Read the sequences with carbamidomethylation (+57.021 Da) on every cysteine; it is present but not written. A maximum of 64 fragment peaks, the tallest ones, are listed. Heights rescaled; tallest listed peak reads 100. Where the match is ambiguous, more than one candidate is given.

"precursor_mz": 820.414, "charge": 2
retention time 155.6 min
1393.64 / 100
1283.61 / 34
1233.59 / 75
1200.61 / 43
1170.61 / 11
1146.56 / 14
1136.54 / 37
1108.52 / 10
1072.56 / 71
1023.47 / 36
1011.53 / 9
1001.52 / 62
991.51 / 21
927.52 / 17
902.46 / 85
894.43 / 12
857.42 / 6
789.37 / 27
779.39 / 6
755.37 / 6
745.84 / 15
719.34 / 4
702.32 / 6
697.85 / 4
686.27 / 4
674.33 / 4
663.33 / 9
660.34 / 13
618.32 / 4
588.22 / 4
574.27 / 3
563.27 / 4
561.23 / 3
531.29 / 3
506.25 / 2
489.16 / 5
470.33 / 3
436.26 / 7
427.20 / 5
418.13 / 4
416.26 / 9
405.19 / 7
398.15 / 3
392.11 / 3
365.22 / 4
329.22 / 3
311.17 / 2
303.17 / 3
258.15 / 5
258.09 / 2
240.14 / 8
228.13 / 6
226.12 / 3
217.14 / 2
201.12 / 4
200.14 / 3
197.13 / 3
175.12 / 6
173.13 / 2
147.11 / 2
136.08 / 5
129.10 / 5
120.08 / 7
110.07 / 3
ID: VTGVFIEDDEVAFAK, firm, 99%
Modified residues: none; Molecular formula: C75H114N16O25; Share of listed intensity explained: 20%; Protein's organism: Toxoplasma gondii; Order not fixed by the main ion series: V1-T2, D9-V11, F13-A14
Fragment annotation: 147.11 -> y1+, 365.22 -> y3+, 436.26 -> y4+, 779.39 -> y7+, 894.43 -> y8+, 1023.47 -> y9+, 1136.54 -> y10+, 1283.61 -> y11+, 201.12 -> b2+, 258.15 -> b3+, 129.10 -> y1-H2O+, 200.14 -> y2-H2O+, 240.14 -> b3-H2O+, 173.13 -> a2+, 120.08 -> imm(F)

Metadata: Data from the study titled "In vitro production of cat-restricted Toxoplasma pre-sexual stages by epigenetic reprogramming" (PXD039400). The study's record names Homo sapiens and Toxoplasma gondii RH. Proteolytic enzyme: trypsin. Spectra from Q Exactive HF.